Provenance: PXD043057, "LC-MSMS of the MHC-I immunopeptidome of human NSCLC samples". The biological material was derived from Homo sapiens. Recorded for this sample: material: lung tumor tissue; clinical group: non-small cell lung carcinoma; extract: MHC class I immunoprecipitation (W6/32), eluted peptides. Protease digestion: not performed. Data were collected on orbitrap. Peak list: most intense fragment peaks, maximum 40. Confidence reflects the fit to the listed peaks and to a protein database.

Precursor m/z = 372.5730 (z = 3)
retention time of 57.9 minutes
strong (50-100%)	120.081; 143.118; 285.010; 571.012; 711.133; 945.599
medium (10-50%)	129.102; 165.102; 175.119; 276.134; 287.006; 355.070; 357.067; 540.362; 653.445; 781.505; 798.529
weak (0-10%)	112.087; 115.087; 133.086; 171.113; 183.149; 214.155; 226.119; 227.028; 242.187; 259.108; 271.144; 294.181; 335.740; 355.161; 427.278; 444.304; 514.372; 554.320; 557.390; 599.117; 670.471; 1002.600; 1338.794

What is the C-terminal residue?
Arginine (R)

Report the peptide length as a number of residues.
9 amino acid residues.

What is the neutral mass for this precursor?
Applying (m/z − 1.00728) × 3 yields 1114.697 Da.

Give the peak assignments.
175.119,y1 +R
444.304,y3 +LR
557.390,y4 +I
670.471,y5 +I
335.740,y5++
798.529,y6 +Q
945.599,y7 +F
171.113,b2 +AV
427.278,y3-NH3
540.362,y4-NH3
653.445,y5-NH3
781.505,y6-NH3
143.118,a2
276.134,int FQ
112.087,imm. R-NH3
120.081,imm. F

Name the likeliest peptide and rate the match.
AVFQIILRR
Assignment confidence: 0.99